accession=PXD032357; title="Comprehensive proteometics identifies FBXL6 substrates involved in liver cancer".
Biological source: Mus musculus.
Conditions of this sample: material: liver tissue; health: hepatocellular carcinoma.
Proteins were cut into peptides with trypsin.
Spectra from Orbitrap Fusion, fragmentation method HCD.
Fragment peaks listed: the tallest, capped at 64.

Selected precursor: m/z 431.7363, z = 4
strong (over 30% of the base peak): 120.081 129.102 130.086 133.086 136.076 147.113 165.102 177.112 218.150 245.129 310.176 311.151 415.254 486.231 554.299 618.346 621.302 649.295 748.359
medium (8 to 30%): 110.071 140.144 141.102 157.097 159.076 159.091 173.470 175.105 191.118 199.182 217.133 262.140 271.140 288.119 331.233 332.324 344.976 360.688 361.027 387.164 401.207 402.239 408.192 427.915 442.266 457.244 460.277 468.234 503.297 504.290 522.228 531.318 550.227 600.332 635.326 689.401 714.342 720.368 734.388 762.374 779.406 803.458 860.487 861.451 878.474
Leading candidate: TTPTDK(+114.04)HIEVLIDK (confidence 90%)
Mods: a diglycine remnant of ubiquitin on K6; Molecular formula: C75H126N20O26; Calculated monoisotopic mass: 1722.9152 Da; Bond coverage: 4 of 13; Protein: Sterol carrier protein 2 (Scp2, P32020); Protein positions: 137-150; Measured neutral mass: 1722.916 Da; Residues the ladder does not order: T1-T4, D5-H7, I8-I12
Peak annotations: 110.07 imm(H), 129.10 y(1)-H2O, 130.09 y(1)-NH3, 147.11 y(1), 175.11 a(2), 262.14 y(2), 401.21 b(4), 415.25 y(7)++